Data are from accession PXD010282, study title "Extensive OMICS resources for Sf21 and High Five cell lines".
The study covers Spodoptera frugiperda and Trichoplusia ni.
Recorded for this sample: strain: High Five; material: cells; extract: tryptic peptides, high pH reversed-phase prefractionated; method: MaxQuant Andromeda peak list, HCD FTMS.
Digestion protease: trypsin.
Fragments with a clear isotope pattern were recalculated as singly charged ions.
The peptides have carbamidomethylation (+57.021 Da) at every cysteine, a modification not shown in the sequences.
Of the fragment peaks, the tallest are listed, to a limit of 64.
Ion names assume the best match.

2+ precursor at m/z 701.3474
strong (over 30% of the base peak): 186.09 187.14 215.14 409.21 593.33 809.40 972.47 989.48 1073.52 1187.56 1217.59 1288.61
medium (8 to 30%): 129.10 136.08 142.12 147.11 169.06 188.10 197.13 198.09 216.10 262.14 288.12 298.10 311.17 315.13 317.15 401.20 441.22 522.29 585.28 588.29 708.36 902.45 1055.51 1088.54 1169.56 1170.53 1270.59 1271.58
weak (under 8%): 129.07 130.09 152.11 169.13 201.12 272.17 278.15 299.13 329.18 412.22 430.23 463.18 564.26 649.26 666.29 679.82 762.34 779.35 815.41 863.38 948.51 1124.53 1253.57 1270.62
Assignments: y(1) +K = 147.11, y(2) +D = 262.14, y(3) +F = 409.21, y(4) +L = 522.29, y(5) +A = 593.33, y(6) +D = 708.36, y(7) +T = 809.40, y(8) +Y = 972.47, y(9) +T = 1073.52, y(10) +N = 1187.56, y(11) +T = 1288.61, b(2) +IT = 215.14, b(3) +N = 329.18, b(4) +T = 430.23, y(1)-H2O = 129.10, y(1)-NH3 = 130.09, y(9)-H2O = 1055.51, y(10)-H2O = 1169.56, y(10)-NH3 = 1170.53, y(10)-H2O++ = 585.28, y(11)-H2O = 1270.59, y(11)-NH3 = 1271.58, b(2)-H2O = 197.13, b(3)-H2O = 311.17, b(4)-H2O = 412.22, b(8)-NH3 = 863.38, a(2) = 187.14, TN-CO internal = 188.10, TN-H2O internal = 198.09, TN internal = 216.10, TDA internal = 288.12, TNT-H2O internal = 299.13, TNT internal = 317.15, TDAL internal = 401.20, imm(Y) = 136.08
What it could be:
1. ITNTYTDALFDK | confident
Modified residues: none | Precursor mass error: -1.5 ppm | Bond coverage: 11 of 11 | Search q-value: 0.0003 | Order not fixed by the main ion series: none